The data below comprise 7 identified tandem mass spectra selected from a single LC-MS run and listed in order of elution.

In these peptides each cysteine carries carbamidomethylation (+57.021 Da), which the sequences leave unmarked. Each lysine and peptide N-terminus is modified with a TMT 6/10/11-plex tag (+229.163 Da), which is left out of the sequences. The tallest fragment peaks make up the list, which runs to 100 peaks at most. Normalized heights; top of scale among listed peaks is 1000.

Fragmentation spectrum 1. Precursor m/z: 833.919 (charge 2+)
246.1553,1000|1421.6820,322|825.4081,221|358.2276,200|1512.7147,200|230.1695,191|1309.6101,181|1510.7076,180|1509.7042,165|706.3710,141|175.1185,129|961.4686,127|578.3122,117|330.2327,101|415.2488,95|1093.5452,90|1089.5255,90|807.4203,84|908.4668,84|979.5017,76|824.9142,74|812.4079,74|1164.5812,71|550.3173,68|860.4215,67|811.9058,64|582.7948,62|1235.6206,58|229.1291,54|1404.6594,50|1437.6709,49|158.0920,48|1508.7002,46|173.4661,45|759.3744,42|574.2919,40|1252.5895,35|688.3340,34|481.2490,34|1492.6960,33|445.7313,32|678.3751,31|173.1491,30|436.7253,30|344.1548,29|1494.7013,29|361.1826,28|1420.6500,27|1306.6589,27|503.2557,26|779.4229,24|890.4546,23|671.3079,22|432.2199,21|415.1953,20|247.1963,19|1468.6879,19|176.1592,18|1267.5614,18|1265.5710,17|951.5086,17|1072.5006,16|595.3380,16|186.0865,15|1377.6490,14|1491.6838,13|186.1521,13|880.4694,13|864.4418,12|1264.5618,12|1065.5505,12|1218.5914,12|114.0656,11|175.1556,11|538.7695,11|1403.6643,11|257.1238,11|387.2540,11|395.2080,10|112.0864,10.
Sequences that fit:
- QGYQTTANAAADAR (0.99)
Calculated mass: 1665.8274 Da | From protein: COP9 signalosome complex subunit 6 (CTHT_0037820, G0S874)
Fragment assignments:
* 112.09 = immonium R-NH3
* 158.09 = y1-NH3
* 175.12 = y1
* 186.09 = internal-AN
* 229.13 = y2-NH3
* 230.17 = intact tag
* 246.16 = y2
* 257.12 = internal-ANA
* 330.23 = a1
* 344.15 = y3-NH3
* 358.23 = b1
* 361.18 = y3
* 387.25 = a2
* 415.20 = y4-NH3
* 415.25 = b2
* 432.22 = y4
* 503.26 = y5
* 550.32 = a3
* 574.29 = y6
* 578.31 = b3
* 671.31 = y7-NH3
* 678.38 = a4
* 688.33 = y7
* 706.37 = b4
* 759.37 = y8
* 779.42 = a5
* 807.42 = b5
* 824.91 = parent-H2O++
* 825.41 = parent-NH3++
* 860.42 = y9
* 880.47 = a6
* 890.45 = b6-H2O
* 908.47 = b6
* 951.51 = a7
* 961.47 = y10
* 979.50 = b7
* 1065.55 = a8
* 1072.50 = y11-NH3
* 1089.53 = y11
* 1093.55 = b8
* 1164.58 = b9
* 1218.59 = b10-NH3
* 1235.62 = b10
* 1252.59 = y12
* 1306.66 = b11
* 1309.61 = y13
* 1403.66 = b12-H2O
* 1404.66 = b12-NH3
* 1421.68 = b12

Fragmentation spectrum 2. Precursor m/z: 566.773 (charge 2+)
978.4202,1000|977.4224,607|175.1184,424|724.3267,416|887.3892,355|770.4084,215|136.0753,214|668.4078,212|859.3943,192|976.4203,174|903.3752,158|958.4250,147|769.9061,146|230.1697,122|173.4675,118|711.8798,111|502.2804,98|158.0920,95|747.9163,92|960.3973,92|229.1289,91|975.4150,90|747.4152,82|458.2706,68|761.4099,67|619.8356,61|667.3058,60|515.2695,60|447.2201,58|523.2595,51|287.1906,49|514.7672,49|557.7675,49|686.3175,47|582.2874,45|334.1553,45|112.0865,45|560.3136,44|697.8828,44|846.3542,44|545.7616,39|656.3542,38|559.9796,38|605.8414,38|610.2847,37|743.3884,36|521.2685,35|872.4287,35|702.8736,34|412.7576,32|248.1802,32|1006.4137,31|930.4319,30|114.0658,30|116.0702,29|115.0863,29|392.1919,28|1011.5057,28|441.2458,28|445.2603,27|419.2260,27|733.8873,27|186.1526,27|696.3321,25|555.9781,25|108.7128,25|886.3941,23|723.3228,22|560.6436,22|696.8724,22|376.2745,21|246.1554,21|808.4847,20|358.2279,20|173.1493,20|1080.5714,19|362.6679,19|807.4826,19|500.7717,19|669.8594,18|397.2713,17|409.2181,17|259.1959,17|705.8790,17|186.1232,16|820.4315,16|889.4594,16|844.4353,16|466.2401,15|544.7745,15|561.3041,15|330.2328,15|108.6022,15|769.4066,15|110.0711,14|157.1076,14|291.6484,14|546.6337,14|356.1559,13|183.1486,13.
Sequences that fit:
- GCYGGYAR (0.99)
Calculated mass: 1131.5334 Da | From protein: 5'-nucleotidase-like protein (CTHT_0072030, G0SFT2)
Fragment assignments:
* 112.09 = immonium R-NH3
* 136.08 = immonium Y
* 157.11 = y1-H2O
* 158.09 = y1-NH3
* 175.12 = y1
* 229.13 = y2-NH3
* 230.17 = intact tag
* 246.16 = y2
* 259.20 = a1
* 287.19 = b1
* 392.19 = y3-NH3
* 409.22 = y3
* 419.23 = a2
* 447.22 = b2
* 466.24 = y4
* 523.26 = y5
* 557.77 = parent-H2O++
* 582.29 = a3
* 610.28 = b3
* 667.31 = b4
* 686.32 = y6
* 696.33 = a5
* 724.33 = b5
* 846.35 = y7
* 859.39 = a6
* 887.39 = b6
* 930.43 = a7
* 958.43 = b7
Probably mixed in: GASGPGSERPLPSVR [z=3] - b2 358.23, b3 445.26, y4 458.27, b4 502.28, b6 656.35, y6 668.41, b7 743.39, b8 872.43

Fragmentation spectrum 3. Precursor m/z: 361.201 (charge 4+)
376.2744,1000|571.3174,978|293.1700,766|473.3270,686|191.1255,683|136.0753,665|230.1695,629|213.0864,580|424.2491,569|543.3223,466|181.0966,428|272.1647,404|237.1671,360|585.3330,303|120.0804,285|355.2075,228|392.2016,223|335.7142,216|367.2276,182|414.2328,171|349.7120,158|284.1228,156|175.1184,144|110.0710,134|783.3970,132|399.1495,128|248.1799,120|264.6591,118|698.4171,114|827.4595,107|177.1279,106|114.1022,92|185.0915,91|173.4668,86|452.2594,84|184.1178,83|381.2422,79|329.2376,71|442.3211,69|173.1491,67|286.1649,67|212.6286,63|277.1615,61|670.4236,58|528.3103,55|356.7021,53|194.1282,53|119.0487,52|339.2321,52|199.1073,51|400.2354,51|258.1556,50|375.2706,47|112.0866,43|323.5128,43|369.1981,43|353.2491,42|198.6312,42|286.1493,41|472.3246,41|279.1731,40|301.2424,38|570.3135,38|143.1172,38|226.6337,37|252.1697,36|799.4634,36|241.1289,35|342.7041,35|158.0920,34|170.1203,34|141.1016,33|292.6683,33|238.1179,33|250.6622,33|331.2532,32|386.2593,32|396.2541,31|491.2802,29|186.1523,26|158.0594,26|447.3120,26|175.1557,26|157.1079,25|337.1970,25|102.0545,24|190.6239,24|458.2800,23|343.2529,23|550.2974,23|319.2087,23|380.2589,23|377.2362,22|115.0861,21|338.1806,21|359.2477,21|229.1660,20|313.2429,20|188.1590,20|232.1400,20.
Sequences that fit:
- HGFPDADPK (0.98)
Calculated mass: 1440.7767 Da | From protein: Hyaluronan/mRNA-binding protein domain-containing protein (CTHT_0063180, G0SEB7)
Fragment assignments:
* 110.07 = immonium H
* 120.08 = immonium F
* 184.12 = b1++
* 212.63 = b2++
* 230.17 = intact tag
* 237.17 = y2++
* 284.12 = internal-PDA
* 286.16 = b3++
* 339.23 = a1
* 359.25 = y1-NH3
* 367.23 = b1
* 376.27 = y1
* 392.20 = b5++
* 396.25 = a2
* 399.15 = internal-PDAD
* 424.25 = b2
* 473.33 = y2
* 543.32 = a3
* 571.32 = b3
* 783.40 = b5

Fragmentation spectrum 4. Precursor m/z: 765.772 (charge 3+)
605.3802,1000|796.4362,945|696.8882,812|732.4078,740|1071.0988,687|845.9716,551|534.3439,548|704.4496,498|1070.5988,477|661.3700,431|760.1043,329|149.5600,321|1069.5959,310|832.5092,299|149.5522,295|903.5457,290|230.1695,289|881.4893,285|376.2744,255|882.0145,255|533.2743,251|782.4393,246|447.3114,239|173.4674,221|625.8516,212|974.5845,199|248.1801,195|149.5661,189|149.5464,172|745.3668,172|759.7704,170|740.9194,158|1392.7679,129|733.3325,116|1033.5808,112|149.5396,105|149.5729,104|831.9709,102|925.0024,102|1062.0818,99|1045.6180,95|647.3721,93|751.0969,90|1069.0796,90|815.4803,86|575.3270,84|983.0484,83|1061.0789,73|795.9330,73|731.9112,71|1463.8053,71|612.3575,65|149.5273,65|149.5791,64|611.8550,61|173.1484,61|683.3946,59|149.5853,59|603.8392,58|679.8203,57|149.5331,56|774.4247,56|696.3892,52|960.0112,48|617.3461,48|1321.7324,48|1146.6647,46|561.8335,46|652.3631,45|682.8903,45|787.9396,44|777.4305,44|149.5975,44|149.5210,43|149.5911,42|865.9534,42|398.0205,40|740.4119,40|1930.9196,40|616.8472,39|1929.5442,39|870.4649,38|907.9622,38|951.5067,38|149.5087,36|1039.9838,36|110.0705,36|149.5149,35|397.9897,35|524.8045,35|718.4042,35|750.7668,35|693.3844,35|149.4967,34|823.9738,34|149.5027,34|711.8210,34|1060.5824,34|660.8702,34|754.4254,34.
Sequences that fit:
- TSDKGTTTAAAQVASAK (0.99)
Calculated mass: 2294.3050 Da | From protein: SET domain-containing protein (CTHT_0030360, G0S3R6)
Fragment assignments:
* 230.17 = intact tag
* 376.27 = y1
* 447.31 = y2
* 524.80 = b6++
* 533.27 = b3
* 534.34 = y3
* 575.33 = b7++
* 605.38 = y4
* 616.85 = b8-H2O++
* 617.35 = internal-SDKG
* 625.85 = b8++
* 652.36 = b9-H2O++
* 661.37 = b9++
* 696.89 = b10++
* 704.45 = y5
* 732.41 = b11++
* 759.77 = parent-H2O+++
* 760.10 = parent-NH3+++
* 796.44 = b12++
* 815.48 = y6-NH3
* 832.51 = y6
* 845.97 = b13++
* 881.49 = b14++
* 882.01 = y14++
* 903.55 = y7
* 925.00 = b15++
* 974.58 = y8
* 983.05 = y16++
* 1045.62 = y9
* 1146.66 = y10
* 1321.73 = b9
* 1392.77 = b10
* 1463.81 = b11

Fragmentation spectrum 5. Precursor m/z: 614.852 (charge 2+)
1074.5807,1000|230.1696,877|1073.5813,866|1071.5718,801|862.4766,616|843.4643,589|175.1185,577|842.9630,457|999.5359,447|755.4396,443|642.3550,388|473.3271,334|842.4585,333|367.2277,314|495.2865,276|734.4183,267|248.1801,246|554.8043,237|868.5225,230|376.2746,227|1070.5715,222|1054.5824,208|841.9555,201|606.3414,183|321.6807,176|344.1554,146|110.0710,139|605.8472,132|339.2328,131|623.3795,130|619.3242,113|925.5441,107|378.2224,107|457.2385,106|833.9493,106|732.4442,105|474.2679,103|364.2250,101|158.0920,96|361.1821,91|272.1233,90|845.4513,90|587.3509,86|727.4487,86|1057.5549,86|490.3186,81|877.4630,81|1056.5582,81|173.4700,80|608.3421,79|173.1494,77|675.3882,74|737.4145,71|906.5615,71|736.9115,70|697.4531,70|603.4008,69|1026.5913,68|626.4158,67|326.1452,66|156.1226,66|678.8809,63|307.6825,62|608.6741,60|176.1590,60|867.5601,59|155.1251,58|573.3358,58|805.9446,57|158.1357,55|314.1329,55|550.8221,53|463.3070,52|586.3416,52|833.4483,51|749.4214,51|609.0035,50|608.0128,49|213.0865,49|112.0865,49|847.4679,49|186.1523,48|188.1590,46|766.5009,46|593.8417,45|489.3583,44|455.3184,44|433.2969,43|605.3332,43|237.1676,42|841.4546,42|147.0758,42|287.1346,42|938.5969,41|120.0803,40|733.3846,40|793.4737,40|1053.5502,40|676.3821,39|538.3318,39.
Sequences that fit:
- HQFIIGER (0.99)
Calculated mass: 1227.6927 Da | From protein: Putative SCP160 protein (CTHT_0044100, G0S906)
Fragment assignments:
* 110.07 = immonium H
* 112.09 = immonium R-NH3
* 120.08 = immonium F
* 158.09 = y1-NH3
* 175.12 = y1
* 230.17 = intact tag
* 287.13 = y2-NH3
* 339.23 = a1
* 344.16 = y3-NH3
* 361.18 = y3
* 367.23 = b1
* 378.22 = b4++
* 457.24 = y4-NH3
* 474.27 = y4
* 495.29 = b2
* 587.35 = y5
* 605.85 = parent-H2O++
* 606.34 = parent-NH3++
* 642.36 = b3
* 727.45 = a4
* 734.42 = y6
* 755.44 = b4
* 845.45 = y7-NH3
* 862.48 = y7
* 868.52 = b5
* 925.54 = b6
* 1026.59 = a7
* 1054.58 = b7

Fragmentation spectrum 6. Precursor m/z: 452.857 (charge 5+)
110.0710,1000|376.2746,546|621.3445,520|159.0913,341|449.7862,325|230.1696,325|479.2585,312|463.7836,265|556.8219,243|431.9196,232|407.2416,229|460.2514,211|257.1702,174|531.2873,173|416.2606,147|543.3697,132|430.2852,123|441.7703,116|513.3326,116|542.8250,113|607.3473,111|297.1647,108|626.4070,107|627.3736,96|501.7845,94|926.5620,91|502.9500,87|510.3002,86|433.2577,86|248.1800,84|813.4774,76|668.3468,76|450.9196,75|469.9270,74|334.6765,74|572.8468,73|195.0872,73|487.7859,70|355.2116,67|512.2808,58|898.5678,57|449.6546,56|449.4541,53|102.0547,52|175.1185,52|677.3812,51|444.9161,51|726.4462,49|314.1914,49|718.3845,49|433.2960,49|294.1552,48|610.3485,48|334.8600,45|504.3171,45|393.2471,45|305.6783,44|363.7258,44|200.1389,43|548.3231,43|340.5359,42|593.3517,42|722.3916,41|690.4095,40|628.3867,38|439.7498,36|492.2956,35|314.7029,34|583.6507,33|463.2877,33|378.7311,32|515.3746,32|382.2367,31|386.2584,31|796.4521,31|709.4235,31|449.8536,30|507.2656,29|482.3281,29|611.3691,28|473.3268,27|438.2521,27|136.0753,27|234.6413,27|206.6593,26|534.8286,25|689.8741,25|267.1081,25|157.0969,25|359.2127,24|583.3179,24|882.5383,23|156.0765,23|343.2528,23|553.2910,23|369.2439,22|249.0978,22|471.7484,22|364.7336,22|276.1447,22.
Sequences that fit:
- RIEQGIWEHGVVNHK (0.99)
Calculated mass: 2259.2642 Da | From protein: DUF1237 domain-containing protein (CTHT_0034030, G0S635)
Fragment assignments:
* 102.05 = immonium E
* 110.07 = immonium H
* 157.10 = internal-GV
* 159.09 = immonium W
* 195.09 = internal-HG
* 230.17 = intact tag
* 249.10 = internal-EH-H2O
* 257.17 = y2++
* 267.11 = internal-EH
* 294.16 = internal-HGV
* 305.68 = y3-NH3++
* 314.19 = y3++
* 314.70 = b3++
* 340.54 = y7+++
* 355.21 = y4-NH3++
* 363.73 = y4++
* 376.27 = y1
* 378.73 = b4++
* 407.24 = b5++
* 433.26 = y6-NH3++
* 441.77 = y6++
* 449.45 = parent-NH3^5
* 449.65 = parent-NH3^5 13C
* 449.85 = parent-NH3^5 13C2
* 460.25 = b9+++
* 463.78 = b6++
* 479.26 = b10+++
* 482.33 = b2-NH3
* 501.78 = y7-NH3++
* 510.30 = y7++
* 512.28 = b11+++
* 513.33 = y2
* 556.82 = b7++
* 583.32 = b13+++
* 583.65 = b13+++ 13C
* 610.35 = y3-NH3
* 611.37 = b3-NH3
* 621.34 = b8++
* 627.37 = y3
* 689.87 = b9++
* 709.42 = y4-NH3
* 718.38 = b10++
* 726.45 = y4
* 796.45 = b5-NH3
* 813.48 = b5
* 882.54 = y6
* 898.57 = a6
* 926.56 = b6
Probably mixed in: LSLM(ox)HDGLAR [z=3] - y1 175.12, y4 416.26, b2 430.29, y5 531.29, b3 543.37, y6 668.35

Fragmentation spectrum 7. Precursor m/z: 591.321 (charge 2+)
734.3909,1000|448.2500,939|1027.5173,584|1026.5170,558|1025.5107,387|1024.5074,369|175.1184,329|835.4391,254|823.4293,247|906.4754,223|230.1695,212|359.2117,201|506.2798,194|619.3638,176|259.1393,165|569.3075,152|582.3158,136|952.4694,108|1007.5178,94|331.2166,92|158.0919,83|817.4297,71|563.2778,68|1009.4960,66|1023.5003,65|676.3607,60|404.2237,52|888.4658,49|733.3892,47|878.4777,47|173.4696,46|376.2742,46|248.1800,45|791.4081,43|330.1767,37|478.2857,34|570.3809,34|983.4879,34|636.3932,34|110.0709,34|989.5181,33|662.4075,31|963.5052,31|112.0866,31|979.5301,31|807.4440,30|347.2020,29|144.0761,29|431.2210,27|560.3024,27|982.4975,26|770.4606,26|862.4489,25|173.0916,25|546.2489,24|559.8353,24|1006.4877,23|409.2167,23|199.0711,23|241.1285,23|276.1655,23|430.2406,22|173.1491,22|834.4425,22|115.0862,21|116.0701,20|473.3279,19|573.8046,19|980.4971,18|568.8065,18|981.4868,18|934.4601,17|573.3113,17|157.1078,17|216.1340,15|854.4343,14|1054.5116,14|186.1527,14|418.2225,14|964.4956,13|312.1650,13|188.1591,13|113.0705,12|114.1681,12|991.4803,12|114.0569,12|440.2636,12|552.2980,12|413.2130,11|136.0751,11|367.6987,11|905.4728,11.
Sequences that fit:
- EFIDTATR (0.99)
Calculated mass: 1180.6291 Da | From protein: 40S ribosomal protein S3 (CTHT_0026360, G0S6I7)
Fragment assignments:
* 112.09 = immonium R-NH3
* 157.11 = y1-H2O
* 158.09 = y1-NH3
* 173.09 = internal-TA
* 175.12 = y1
* 230.17 = intact tag
* 259.14 = y2-NH3
* 276.17 = y2
* 330.18 = y3-NH3
* 331.22 = a1
* 347.20 = y3
* 359.21 = b1
* 430.24 = y4-H2O
* 431.22 = y4-NH3
* 448.25 = y4
* 478.29 = a2
* 506.28 = b2
* 546.25 = y5-NH3
* 563.28 = y5
* 582.32 = parent-H2O++
* 619.36 = b3
* 676.36 = y6
* 734.39 = b4
* 807.44 = a5
* 817.43 = b5-H2O
* 823.43 = y7
* 835.44 = b5
* 878.48 = a6
* 888.47 = b6-H2O
* 906.48 = b6
* 979.53 = a7
* 989.52 = b7-H2O
* 1007.52 = b7

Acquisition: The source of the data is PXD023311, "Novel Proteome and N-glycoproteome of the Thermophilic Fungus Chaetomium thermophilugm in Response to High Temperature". Sample species: Thermochaetoides thermophila. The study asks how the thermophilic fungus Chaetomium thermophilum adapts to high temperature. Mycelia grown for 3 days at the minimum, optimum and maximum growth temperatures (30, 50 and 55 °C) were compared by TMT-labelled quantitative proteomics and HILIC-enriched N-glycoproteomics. Sample details: strain: CGMCC 3.17990; material: mycelium; medium: CCM medium; time: 3 days growth; temperature: 30, 50 and 55 °C mixed in one TMT set; fraction: 11. The peptides come from proteins digested with trypsin. The instrument was Q Exactive Plus, and the fragmentation method was HCD.